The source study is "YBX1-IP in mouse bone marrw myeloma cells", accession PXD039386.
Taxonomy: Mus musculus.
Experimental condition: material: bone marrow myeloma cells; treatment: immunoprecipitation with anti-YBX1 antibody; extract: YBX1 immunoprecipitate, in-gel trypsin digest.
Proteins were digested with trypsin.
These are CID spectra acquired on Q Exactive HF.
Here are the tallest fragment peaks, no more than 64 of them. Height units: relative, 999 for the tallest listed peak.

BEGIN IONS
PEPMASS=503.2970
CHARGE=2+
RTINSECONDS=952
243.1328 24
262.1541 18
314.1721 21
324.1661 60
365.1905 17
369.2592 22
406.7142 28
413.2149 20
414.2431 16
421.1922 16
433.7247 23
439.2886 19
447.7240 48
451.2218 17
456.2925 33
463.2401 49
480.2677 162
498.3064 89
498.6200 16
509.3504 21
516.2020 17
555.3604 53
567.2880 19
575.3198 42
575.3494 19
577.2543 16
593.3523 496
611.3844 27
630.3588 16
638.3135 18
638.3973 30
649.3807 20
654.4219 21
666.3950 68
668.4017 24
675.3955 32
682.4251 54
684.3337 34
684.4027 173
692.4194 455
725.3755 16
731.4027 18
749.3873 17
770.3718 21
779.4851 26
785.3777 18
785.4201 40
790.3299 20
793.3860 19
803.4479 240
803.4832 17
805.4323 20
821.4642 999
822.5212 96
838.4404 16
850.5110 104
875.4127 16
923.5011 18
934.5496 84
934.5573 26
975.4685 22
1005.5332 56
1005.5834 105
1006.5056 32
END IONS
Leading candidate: ALEVIRPAH
Match probability: 99%
Formula: C45H76N14O12 | Protein: Eukaryotic translation initiation factor 3 subunit A (Eif3a, P23116) | Organism: Mus musculus | Precursor neutral mass: 1004.579 Da | Residues whose order the peaks leave open: none
Fragment matches:
* 821.4642 = y7
* 593.3523 = y5
* 692.4194 = y6
* 803.4479 = y7-H2O
* 480.2677 = y4
* 1005.5834 = parent
* 850.5110 = b8
* 822.5212 = a8
* 498.3064 = internal-EVIR
* 934.5496 = y8
* 324.1661 = y3
* 682.4251 = b6
* 463.2401 = y4-NH3
* 675.3955 = y6-NH3
* 779.4851 = b7
* 243.1328 = internal-LE
* 369.2592 = internal-VIR
* 314.1721 = b3